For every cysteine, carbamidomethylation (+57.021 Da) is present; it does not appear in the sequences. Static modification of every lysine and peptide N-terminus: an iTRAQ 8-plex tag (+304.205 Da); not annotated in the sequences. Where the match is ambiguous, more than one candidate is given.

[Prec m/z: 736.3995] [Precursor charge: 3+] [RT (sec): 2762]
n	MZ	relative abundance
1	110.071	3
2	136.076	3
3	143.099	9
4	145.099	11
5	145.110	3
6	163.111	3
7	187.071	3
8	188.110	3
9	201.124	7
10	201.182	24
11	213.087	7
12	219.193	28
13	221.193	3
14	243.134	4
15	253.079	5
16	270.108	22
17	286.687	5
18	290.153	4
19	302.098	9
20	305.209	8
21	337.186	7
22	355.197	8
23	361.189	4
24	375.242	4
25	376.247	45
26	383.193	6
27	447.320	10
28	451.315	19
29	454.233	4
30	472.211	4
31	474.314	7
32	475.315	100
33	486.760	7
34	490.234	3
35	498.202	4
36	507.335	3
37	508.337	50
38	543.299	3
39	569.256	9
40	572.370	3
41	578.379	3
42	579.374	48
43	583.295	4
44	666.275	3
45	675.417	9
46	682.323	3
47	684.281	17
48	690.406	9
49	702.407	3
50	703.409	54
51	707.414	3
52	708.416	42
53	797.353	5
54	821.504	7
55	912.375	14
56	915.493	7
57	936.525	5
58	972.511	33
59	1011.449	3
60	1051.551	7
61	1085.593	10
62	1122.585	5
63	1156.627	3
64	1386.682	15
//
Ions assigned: b2 (475.32), b4 (703.41), y2 (508.34), y3 (579.37), b1 (376.25), y4 (708.42), b7 (972.51), PDG internal (270.11), y1 (451.32), b11 (1386.68), a2 (447.32), b8 (1085.59), ADD internal (302.10), y4-H2O (690.41), PDGLAD internal (569.26), a4 (675.42), intact tag (305.21), b6 (915.49), y5 (821.50), PD internal (213.09), y7 (1051.55), PDGL internal (383.19), y6 (936.53), y8 (1122.59), IE internal (243.13), PMPDG internal (498.20), b9 (1156.63), b3 (572.37), AD internal (187.07)
Best match: AVPMPDGLADDIEAGK
Est. probability: 99%
Precursor mass error: +0.1 ppm
Explained intensity: 71%
Bonds covered: 14 of 15
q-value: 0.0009
Precursor neutral mass: 2206.177 Da

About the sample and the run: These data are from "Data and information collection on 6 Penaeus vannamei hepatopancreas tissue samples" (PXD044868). Source species: Penaeus vannamei. Recorded for this sample: material: hepatopancreas; treatment: white spot syndrome virus infection; time: 12 h post infection. Protein digestion was performed with trypsin. What were the spectra measured on? Q Exactive HF.